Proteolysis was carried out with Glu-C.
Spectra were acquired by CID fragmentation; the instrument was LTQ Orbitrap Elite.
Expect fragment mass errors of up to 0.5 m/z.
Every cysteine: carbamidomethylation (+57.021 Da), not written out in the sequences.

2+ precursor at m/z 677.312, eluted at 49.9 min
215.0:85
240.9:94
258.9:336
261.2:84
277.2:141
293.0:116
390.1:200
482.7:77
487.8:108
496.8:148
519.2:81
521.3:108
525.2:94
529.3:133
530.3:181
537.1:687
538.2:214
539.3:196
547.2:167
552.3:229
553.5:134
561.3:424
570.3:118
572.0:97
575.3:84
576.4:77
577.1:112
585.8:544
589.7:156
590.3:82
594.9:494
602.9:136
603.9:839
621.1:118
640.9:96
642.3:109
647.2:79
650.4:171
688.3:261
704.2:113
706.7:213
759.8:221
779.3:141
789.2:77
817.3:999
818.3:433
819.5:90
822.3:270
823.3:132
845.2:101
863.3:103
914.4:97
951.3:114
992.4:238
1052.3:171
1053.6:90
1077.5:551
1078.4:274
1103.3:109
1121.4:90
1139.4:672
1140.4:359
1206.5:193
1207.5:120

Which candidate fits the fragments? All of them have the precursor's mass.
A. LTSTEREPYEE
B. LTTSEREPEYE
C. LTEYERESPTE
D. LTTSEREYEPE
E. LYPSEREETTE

LTSTEREPYEE, choice A.

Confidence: firm
What each peak is:
- y2, 277.2
- y4, 537.1
- y6, 822.3
- y7, 951.3
- y8, 1052.3
- y9, 1139.4
- y9++, 570.3
- b2, 215.0
- b6, 688.3
- b7, 817.3
- b8, 914.4
- b9, 1077.5
- b10, 1206.5
- b10++, 603.9
- y9-H2O, 1121.4
- y9-H2O++, 561.3
- a7, 789.2
- y4 13C, 538.2
- b7 13C, 818.3
- y6 13C, 823.3
- b9 13C, 1078.4
- y9 13C, 1140.4
- b10 13C, 1207.5